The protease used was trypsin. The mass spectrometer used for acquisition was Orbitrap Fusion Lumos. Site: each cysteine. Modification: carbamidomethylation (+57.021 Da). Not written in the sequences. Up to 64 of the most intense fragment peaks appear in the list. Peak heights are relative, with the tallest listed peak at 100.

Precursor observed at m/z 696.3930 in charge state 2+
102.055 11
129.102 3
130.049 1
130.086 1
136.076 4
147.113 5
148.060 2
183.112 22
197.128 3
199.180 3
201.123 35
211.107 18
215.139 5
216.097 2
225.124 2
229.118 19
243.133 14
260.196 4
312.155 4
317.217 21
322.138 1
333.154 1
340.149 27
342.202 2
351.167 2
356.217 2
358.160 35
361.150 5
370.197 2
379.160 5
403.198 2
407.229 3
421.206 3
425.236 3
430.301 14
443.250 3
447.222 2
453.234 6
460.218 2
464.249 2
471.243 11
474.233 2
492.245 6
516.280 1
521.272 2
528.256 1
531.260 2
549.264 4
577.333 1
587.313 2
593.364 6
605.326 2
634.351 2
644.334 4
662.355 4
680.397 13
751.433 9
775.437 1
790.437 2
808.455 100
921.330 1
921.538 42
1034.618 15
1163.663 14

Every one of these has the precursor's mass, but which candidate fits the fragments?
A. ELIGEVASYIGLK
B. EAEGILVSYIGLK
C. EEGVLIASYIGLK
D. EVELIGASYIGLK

EVELIGASYIGLK, listed as D.

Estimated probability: 0.99
Fragment matches: 102.055 is a1 | 129.102 is y1-H2O | 130.086 is y1-NH3 | 136.076 is imm(Y) | 147.113 is y1 | 201.123 is a2 | 211.107 is b2-H2O | 215.139 is int. EL-CO | 216.097 is int. GAS | 225.124 is int. EL-H2O | 229.118 is b2 | 243.133 is int. EL | 260.196 is y2 | 317.217 is y3 | 322.138 is int. ASY | 340.149 is b3-H2O | 342.202 is int. VEL | 356.217 is int. ELI | 358.160 is b3 | 379.160 is int. GASY | 421.206 is int. SYIG | 430.301 is y4 | 443.250 is a4 | 453.234 is b4-H2O | 471.243 is b4 | 593.364 is y5 | 680.397 is y6 | 751.433 is y7 | 790.437 is y8-H2O | 808.455 is y8 | 921.538 is y9 | 1034.618 is y10 | 1163.663 is y11